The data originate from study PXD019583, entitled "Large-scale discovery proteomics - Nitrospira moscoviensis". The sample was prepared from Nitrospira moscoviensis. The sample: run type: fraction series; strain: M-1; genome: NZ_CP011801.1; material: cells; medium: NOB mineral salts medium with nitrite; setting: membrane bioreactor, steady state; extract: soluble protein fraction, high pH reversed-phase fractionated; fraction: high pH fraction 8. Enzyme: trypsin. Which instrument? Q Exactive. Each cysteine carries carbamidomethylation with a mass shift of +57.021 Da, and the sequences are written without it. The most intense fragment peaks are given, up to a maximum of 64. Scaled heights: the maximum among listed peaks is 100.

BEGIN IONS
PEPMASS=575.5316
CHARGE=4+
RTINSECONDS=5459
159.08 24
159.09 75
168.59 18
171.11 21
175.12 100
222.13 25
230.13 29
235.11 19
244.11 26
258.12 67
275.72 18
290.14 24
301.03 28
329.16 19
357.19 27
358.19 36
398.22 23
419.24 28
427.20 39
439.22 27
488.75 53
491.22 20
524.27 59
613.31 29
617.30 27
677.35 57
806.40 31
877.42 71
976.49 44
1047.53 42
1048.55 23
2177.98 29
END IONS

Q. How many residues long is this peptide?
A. Its length is 21 residues.

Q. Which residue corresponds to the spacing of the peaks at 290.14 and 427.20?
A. That is a gap of 137.06, so it matches histidine (H) (residue mass 137.06).

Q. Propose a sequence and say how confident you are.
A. GTSTYDGLSIAWAVAEHIHDR
Confidence: 0.99

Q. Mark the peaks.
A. 159.08: b2, 159.09: Imm-W, 171.11: internal GL, 175.12: y1, 230.13: internal AW-CO, 258.12: internal AW, 290.14: y2, 329.16: internal AWA, 357.19: internal WAV, 427.20: y3, 439.22: y7²⁺, 488.75: y8²⁺, 524.27: y9²⁺, 617.30: y10²⁺, 677.35: y5, 806.40: y6, 877.42: y7, 976.49: y8, 1047.53: y9